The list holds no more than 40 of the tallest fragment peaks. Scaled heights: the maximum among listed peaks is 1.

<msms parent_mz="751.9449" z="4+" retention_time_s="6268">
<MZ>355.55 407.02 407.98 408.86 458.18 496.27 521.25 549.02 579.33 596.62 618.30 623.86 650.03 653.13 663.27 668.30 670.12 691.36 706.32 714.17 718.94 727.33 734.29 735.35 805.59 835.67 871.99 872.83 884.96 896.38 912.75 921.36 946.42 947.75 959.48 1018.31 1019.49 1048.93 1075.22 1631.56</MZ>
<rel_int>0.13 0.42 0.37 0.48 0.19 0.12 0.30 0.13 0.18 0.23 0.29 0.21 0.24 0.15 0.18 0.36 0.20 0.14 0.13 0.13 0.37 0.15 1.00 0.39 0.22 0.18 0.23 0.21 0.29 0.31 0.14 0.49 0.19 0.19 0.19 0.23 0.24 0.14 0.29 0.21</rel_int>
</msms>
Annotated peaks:
mz,ion
521.25,y9++
835.67,y15++
884.96,y16++ +V
727.33,b7
668.30,b13++
Rank 1: DNVTSPLPSLLVVIAAIFIGFFLGKFIL (0.60)

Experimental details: Sample from Mus musculus. Sample details: material: pulmonary artery smooth muscle cells; treatment: hypoxia. The digest was prepared with trypsin. The mass spectrometer was Orbitrap Fusion ETD. The fragment scans are low resolution (about ±0.5 m/z).